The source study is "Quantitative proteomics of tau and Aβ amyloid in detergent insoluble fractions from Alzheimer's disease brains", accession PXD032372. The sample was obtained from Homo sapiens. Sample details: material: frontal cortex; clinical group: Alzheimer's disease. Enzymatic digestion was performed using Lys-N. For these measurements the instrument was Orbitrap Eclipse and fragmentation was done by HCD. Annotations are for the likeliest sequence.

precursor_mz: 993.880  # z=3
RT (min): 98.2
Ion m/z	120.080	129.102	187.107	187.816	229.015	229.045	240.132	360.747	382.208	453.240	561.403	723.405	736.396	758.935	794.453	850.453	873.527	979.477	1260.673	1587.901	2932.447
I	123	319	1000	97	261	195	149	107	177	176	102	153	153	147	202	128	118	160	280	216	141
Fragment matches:
imm. F: 120.080
y2: 187.107
PAAAA internal: 382.208
b15++: 758.935
b16++: 794.453
b8: 873.527
b16: 1587.901
Rank 1: KVKAFLADPSAFVAAAPVAAATTAAPAAAAAPA
Confidence: 60%
Alternative assignments: something unlisted (40%)